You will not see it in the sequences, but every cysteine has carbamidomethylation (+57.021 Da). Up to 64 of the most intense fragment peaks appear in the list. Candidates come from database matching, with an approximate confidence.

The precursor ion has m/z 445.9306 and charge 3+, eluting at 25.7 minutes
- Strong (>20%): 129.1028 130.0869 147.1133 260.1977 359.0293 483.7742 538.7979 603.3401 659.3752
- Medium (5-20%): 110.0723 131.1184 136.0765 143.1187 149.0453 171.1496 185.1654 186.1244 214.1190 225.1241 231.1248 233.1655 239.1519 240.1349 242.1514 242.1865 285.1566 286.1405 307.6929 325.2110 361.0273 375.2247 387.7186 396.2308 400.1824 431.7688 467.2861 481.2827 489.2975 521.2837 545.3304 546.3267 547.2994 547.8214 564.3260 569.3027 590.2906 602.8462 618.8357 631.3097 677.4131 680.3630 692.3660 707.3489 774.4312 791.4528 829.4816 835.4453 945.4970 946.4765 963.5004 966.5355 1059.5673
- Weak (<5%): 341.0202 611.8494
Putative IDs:
1) LQKHGINVADIK	very strong
Elemental formula: C59H102N18O17 | Calculated mass: 1334.7670 Da | Share of listed intensity explained: 65% | Bond coverage: 10 of 11 | Species: Homo sapiens | Observed mass: 1334.770 Da | Order taken from the database: V8-A9
Fragment assignments: y1 (147.1133), y2 (260.1977), y3 (375.2247), y5 (545.3304), y6 (659.3752), y8 (829.4816), y9 (966.5355), y9 2+ (483.7742), y10 2+ (547.8214), y11 2+ (611.8494), b2 (242.1514), b5 (564.3260), b6 (677.4131), b7 (791.4528), b7 2+ (396.2308), b9 2+ (481.2827), b10 2+ (538.7979), y1-H2O (129.1028), y1-NH3 (130.0869), y2-H2O (242.1865), y11-H2O 2+ (602.8462), y11-NH3 2+ (603.3401), b2-NH3 (225.1241), b4-H2O (489.2975), b5-NH3 (547.2994), b7-NH3 (774.4312), b7-NH3 2+ (387.7186), b10-NH3 (1059.5673), int NV-CO (186.1244), int NV (214.1190), int GIN (285.1566), int VAD (286.1405), int NVAD (400.1824), imm H (110.0723)

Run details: The sample was taken from Homo sapiens. The method of fragmentation was HCD.